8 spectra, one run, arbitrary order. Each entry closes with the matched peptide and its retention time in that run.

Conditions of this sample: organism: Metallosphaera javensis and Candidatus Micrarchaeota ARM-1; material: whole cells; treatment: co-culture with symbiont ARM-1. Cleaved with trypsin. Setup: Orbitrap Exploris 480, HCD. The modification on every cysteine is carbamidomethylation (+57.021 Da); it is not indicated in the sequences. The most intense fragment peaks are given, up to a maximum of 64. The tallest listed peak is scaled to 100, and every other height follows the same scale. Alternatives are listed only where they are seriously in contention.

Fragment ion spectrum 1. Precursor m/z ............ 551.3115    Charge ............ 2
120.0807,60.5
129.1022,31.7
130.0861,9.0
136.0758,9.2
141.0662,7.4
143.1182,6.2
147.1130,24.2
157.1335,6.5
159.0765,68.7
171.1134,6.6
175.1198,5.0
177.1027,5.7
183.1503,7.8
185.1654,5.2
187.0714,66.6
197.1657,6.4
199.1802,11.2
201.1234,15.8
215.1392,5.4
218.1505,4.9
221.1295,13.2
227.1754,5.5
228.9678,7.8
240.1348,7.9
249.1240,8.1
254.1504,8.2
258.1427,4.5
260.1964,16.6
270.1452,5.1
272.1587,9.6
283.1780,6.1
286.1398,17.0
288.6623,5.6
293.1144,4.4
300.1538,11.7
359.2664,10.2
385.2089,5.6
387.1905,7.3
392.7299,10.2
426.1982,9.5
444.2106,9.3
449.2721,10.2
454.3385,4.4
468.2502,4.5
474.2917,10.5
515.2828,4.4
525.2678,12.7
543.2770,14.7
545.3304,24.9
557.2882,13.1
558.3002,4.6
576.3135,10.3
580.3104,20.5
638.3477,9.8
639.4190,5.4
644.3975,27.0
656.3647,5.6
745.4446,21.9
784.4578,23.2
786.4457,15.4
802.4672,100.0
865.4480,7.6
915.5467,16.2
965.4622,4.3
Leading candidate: DALGTVADVIK
Assignment confidence: near certain
Fragment matches:
| m/z | ion |
|---|---|
| 129.1022 | y1-H2O |
| 130.0861 | y1-NH3 |
| 143.1182 | internal LG-CO |
| 147.1130 | y1 |
| 159.0765 | a2 |
| 171.1134 | internal LG |
| 187.0714 | b2 |
| 201.1234 | internal TV |
| 240.1348 | internal GTV-H2O |
| 258.1427 | internal GTV |
| 260.1964 | y2 |
| 272.1587 | a3 |
| 286.1398 | internal VAD |
| 300.1538 | b3 |
| 359.2664 | y3 |
| 385.2089 | internal VADV |
| 392.7299 | y8-H2O^2 |
| 449.2721 | y9-H2O^2 |
| 474.2917 | y4 |
| 545.3304 | y5 |
| 557.2882 | b6 |
| 644.3975 | y6 |
| 745.4446 | y7 |
| 784.4578 | y8-H2O |
| 802.4672 | y8 |
| 915.5467 | y9 |
RT (min): 58.8

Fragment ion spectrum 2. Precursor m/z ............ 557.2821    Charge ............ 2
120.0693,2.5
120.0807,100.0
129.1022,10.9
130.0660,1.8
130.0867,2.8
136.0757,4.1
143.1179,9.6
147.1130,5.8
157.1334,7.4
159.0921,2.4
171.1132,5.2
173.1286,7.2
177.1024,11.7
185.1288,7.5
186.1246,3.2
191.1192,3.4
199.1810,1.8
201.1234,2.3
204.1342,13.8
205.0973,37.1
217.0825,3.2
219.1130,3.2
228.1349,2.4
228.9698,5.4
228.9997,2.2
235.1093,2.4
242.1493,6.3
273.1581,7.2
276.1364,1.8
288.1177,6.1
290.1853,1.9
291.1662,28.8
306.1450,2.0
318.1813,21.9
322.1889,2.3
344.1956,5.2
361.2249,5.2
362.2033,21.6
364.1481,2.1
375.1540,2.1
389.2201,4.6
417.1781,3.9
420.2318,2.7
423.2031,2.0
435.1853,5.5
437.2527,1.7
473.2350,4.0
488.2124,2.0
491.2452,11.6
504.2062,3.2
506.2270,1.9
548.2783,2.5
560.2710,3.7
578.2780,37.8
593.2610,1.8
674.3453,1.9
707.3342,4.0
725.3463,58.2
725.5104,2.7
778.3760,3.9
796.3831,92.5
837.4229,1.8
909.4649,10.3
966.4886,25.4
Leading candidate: FGIAFSEASGK
Assignment confidence: near certain
Fragment matches:
| m/z | ion |
|---|---|
| 120.0807 | F immonium |
| 129.1022 | y1-H2O |
| 130.0867 | y1-NH3 |
| 143.1179 | internal GI-CO |
| 147.1130 | y1 |
| 157.1334 | internal IA-CO |
| 171.1132 | internal GI |
| 177.1024 | a2 |
| 185.1288 | internal IA |
| 186.1246 | y2-H2O |
| 191.1192 | internal AF-CO |
| 204.1342 | y2 |
| 205.0973 | b2 |
| 217.0825 | internal SE |
| 219.1130 | internal AF |
| 235.1093 | internal FS |
| 242.1493 | internal GIA |
| 273.1581 | y3-H2O |
| 288.1177 | internal SEA |
| 290.1853 | a3 |
| 291.1662 | y3 |
| 306.1450 | internal AFS |
| 318.1813 | b3 |
| 344.1956 | y4-H2O |
| 361.2249 | a4 |
| 362.2033 | y4 |
| 364.1481 | internal FSE |
| 375.1540 | internal SEAS |
| 389.2201 | b4 |
| 435.1853 | internal AFSE |
| 473.2350 | y5-H2O |
| 491.2452 | y5 |
| 548.2783 | prec-H2O^2 |
| 560.2710 | y6-H2O |
| 578.2780 | y6 |
| 707.3342 | y7-H2O |
| 725.3463 | y7 |
| 778.3760 | y8-H2O |
| 796.3831 | y8 |
| 909.4649 | y9 |
| 966.4886 | y10 |
RT (min): 43.7

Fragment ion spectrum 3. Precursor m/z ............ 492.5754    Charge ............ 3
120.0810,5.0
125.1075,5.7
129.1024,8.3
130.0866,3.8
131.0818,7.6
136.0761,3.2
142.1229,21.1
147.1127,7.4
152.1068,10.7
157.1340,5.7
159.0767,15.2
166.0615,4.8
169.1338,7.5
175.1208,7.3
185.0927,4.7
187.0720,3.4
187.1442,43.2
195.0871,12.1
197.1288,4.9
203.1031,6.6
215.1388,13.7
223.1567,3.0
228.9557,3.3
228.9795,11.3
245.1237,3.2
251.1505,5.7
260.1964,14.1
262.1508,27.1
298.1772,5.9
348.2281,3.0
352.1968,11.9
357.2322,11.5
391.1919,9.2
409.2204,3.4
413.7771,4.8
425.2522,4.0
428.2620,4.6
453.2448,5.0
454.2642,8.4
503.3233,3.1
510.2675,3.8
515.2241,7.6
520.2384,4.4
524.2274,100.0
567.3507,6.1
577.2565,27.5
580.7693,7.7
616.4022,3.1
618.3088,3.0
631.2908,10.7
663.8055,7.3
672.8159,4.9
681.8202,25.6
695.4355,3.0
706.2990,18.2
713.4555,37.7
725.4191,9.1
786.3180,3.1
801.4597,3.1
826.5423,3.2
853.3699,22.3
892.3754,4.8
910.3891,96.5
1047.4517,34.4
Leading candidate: LTTIHGFEGEESR
Assignment confidence: near certain
Fragment matches:
| m/z | ion |
|---|---|
| 120.0810 | F immonium |
| 175.1208 | y1 |
| 185.0927 | internal TT-H2O |
| 187.0720 | internal EG |
| 187.1442 | a2 |
| 195.0871 | internal HG |
| 197.1288 | b2-H2O |
| 203.1031 | internal TT |
| 215.1388 | b2 |
| 223.1567 | internal IH-CO |
| 245.1237 | y2-NH3 |
| 251.1505 | internal IH |
| 262.1508 | y2 |
| 298.1772 | b3-H2O |
| 352.1968 | internal TIH |
| 391.1919 | y3 |
| 409.2204 | internal TIHG |
| 453.2448 | internal TTIH |
| 515.2241 | y9-H2O^2 |
| 520.2384 | y4 |
| 524.2274 | y9^2 |
| 577.2565 | y5 |
| 580.7693 | y10^2 |
| 631.2908 | y11^2 |
| 672.8159 | y12-H2O^2 |
| 681.8202 | y12^2 |
| 706.2990 | y6 |
| 853.3699 | y7 |
| 892.3754 | y8-H2O |
| 910.3891 | y8 |
| 1047.4517 | y9 |
Likely co-fragmented peptide: SALPIKDLK (2+), giving y1 147.1127, b2 159.0767, y2 260.1964, y5 616.4022, y6 713.4555, b7 725.4191, y7 826.5423
RT (min): 28.6

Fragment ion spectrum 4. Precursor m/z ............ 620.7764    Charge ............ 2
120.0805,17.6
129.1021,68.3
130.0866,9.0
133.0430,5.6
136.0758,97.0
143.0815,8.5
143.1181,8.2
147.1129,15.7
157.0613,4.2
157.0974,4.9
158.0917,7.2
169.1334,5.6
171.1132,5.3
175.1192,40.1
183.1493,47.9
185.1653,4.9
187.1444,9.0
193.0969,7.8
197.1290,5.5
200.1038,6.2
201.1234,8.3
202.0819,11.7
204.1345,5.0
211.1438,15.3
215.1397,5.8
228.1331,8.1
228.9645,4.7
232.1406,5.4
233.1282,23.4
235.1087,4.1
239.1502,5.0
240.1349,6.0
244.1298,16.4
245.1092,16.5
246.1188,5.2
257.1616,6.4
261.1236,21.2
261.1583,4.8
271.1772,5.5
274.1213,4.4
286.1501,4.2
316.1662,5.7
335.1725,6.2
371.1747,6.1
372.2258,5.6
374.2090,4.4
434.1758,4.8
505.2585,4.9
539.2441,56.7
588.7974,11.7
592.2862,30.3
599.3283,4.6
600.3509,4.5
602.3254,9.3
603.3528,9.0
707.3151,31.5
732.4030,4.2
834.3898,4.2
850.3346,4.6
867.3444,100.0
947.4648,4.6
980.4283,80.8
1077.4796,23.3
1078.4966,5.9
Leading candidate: YPLCDSCLGR
Assignment confidence: near certain
Fragment matches:
| m/z | ion |
|---|---|
| 133.0430 | C(cam) immonium |
| 136.0758 | Y immonium |
| 143.1181 | internal LG-CO |
| 158.0917 | y1-NH3 |
| 171.1132 | internal LG |
| 175.1192 | y1 |
| 183.1493 | internal PL-CO |
| 211.1438 | internal PL |
| 232.1406 | y2 |
| 233.1282 | a2 |
| 261.1236 | b2 |
| 274.1213 | internal LC |
| 371.1747 | internal PLC |
| 374.2090 | b3 |
| 434.1758 | y7^2 |
| 505.2585 | y4 |
| 539.2441 | y9^2 |
| 592.2862 | y5 |
| 707.3151 | y6 |
| 867.3444 | y7 |
| 980.4283 | y8 |
| 1077.4796 | y9 |
RT (min): 35.1

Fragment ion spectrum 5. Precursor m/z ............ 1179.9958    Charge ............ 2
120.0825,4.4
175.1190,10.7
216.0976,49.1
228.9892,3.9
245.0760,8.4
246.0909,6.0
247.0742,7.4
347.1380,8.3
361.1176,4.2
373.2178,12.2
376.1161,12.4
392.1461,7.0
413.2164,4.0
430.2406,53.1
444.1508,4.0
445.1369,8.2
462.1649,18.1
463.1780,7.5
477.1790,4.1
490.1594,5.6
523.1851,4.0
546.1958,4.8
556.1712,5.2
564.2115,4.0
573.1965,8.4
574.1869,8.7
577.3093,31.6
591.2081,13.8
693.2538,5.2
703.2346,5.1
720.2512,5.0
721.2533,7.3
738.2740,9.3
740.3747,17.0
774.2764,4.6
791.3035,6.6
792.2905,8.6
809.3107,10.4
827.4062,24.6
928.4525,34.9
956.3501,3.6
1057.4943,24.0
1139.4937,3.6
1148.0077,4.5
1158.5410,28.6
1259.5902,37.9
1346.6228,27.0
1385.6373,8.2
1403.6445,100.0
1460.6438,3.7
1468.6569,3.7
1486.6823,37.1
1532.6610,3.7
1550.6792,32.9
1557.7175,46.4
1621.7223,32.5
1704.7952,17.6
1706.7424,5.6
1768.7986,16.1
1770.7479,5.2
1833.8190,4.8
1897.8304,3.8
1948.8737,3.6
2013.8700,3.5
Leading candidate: TNMDEFAM[Oxidation]GSTTETSYFGPTR
Assignment confidence: near certain
Fragment matches:
| m/z | ion |
|---|---|
| 120.0825 | F immonium |
| 175.1190 | y1 |
| 216.0976 | b2 |
| 245.0760 | internal DE |
| 246.0909 | internal NM |
| 247.0742 | internal MD |
| 347.1380 | b3 |
| 361.1176 | internal NMD |
| 373.2178 | y3 |
| 376.1161 | internal MDE |
| 392.1461 | internal DEF |
| 413.2164 | y4-NH3 |
| 430.2406 | y4 |
| 444.1508 | b4-H2O |
| 445.1369 | b4-NH3 |
| 462.1649 | b4 |
| 490.1594 | internal NMDE |
| 523.1851 | internal MDEF |
| 573.1965 | b5-H2O |
| 574.1869 | b5-NH3 |
| 577.3093 | y5 |
| 591.2081 | b5 |
| 721.2533 | b6-NH3 |
| 738.2740 | b6 |
| 740.3747 | y6 |
| 791.3035 | b7-H2O |
| 792.2905 | b7-NH3 |
| 809.3107 | b7 |
| 827.4062 | y7 |
| 928.4525 | y8 |
| 956.3501 | b8 |
| 1057.4943 | y9 |
| 1158.5410 | y10 |
| 1259.5902 | y11 |
| 1346.6228 | y12 |
| 1385.6373 | y13-H2O |
| 1403.6445 | y13 |
| 1486.6823 | y14-CH4SO |
| 1532.6610 | y14-H2O |
| 1550.6792 | y14 |
| 1557.7175 | y15-CH4SO |
| 1621.7223 | y15 |
| 1704.7952 | y16-CH4SO |
| 1768.7986 | y16 |
| 1833.8190 | y17-CH4SO |
| 1897.8304 | y17 |
RT (min): 54.4

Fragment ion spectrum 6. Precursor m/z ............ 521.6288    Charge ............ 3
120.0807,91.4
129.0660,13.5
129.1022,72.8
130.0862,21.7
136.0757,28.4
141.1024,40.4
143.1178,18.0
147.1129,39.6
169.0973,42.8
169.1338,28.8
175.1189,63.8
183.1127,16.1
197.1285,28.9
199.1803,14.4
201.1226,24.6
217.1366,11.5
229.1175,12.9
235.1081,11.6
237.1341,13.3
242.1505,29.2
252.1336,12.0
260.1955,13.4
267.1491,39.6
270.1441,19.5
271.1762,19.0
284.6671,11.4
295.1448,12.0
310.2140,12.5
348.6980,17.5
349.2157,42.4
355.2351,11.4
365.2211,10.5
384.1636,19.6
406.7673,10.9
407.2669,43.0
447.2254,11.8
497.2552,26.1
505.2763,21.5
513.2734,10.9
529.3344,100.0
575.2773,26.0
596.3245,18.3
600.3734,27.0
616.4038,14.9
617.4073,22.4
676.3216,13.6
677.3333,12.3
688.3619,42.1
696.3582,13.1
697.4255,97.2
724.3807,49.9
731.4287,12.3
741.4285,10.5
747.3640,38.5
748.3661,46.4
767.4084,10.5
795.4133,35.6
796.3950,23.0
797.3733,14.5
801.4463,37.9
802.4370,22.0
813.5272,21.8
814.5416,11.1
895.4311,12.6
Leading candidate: VHM[Oxidation]LVAGAAPAPATLK
Assignment confidence: near certain
Fragment matches:
| m/z | ion |
|---|---|
| 129.1022 | y1-H2O |
| 130.0862 | y1-NH3 |
| 147.1129 | y1 |
| 237.1341 | b2 |
| 252.1336 | internal PAT-H2O |
| 260.1955 | y2 |
| 270.1441 | internal PAT |
| 349.2157 | y7^2 |
| 384.1636 | b3 |
| 497.2552 | b4 |
| 529.3344 | y5 |
| 596.3245 | b5 |
| 600.3734 | y6 |
| 697.4255 | y7 |
| 724.3807 | b7 |
| 795.4133 | b8 |
RT (min): 30.9

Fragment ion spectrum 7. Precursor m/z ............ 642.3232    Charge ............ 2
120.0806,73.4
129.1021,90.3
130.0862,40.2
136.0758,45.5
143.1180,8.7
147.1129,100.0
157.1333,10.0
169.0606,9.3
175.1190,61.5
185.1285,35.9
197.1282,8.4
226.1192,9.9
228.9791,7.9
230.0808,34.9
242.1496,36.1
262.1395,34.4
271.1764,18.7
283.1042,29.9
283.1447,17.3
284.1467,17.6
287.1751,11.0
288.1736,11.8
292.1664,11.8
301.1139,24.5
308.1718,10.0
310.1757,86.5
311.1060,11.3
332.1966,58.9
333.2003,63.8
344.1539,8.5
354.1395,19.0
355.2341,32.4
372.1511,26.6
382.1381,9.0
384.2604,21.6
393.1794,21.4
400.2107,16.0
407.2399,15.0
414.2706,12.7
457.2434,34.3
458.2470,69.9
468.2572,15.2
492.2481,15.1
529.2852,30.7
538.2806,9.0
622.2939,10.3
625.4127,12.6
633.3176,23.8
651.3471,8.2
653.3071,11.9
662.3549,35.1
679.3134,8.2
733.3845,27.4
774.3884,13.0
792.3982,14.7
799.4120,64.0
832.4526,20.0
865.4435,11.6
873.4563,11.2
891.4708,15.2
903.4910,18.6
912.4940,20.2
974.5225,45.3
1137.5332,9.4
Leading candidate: EGNAIHGLVMDK
Assignment confidence: near certain
Fragment matches:
| m/z | ion |
|---|---|
| 129.1021 | y1-H2O |
| 130.0862 | y1-NH3 |
| 147.1129 | y1 |
| 169.0606 | b2-H2O |
| 262.1395 | y2 |
| 283.1042 | b3-H2O |
| 301.1139 | b3 |
| 308.1718 | internal IHG |
| 344.1539 | a4 |
| 354.1395 | b4-H2O |
| 372.1511 | b4 |
| 393.1794 | y3 |
| 400.2107 | y7^2 |
| 407.2399 | internal HGLV |
| 492.2481 | y4 |
| 622.2939 | b6 |
| 633.3176 | prec-H2O^2 |
| 662.3549 | y6 |
| 679.3134 | b7 |
| 774.3884 | b8-H2O |
| 792.3982 | b8 |
| 799.4120 | y7 |
| 873.4563 | b9-H2O |
| 891.4708 | b9 |
| 912.4940 | y8 |
| 1137.5332 | b11 |
RT (min): 29.1

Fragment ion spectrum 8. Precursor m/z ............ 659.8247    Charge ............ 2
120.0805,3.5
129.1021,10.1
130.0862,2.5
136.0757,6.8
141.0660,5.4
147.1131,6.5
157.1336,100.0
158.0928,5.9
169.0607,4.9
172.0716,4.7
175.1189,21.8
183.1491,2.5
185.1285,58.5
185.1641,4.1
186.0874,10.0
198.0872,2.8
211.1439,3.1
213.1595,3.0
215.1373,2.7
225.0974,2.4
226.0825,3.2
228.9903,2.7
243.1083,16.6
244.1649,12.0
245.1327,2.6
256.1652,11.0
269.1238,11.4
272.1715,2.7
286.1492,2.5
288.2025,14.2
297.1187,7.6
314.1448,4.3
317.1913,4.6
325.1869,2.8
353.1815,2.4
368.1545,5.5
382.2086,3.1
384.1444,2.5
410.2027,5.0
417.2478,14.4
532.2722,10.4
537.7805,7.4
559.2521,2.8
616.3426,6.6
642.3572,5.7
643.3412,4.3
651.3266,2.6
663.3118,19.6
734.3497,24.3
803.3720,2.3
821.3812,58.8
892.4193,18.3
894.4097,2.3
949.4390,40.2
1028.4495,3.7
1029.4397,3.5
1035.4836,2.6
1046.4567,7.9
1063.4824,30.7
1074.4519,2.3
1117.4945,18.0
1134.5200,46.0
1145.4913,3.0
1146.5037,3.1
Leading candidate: AIANGASAMDELR
Assignment confidence: near certain
Fragment matches:
| m/z | ion |
|---|---|
| 157.1336 | a2 |
| 158.0928 | y1-NH3 |
| 172.0716 | internal NG |
| 175.1189 | y1 |
| 185.1285 | b2 |
| 186.0874 | internal AN |
| 243.1083 | internal ANG |
| 256.1652 | b3 |
| 288.2025 | y2 |
| 314.1448 | internal ANGA |
| 353.1815 | b4-NH3 |
| 410.2027 | b5-NH3 |
| 417.2478 | y3 |
| 532.2722 | y4 |
| 559.2521 | y11-NH3^2 |
| 663.3118 | y5 |
| 734.3497 | y6 |
| 803.3720 | y7-H2O |
| 821.3812 | y7 |
| 892.4193 | y8 |
| 949.4390 | y9 |
| 1046.4567 | y10-NH3 |
| 1063.4824 | y10 |
| 1117.4945 | y11-NH3 |
| 1134.5200 | y11 |
RT (min): 37.7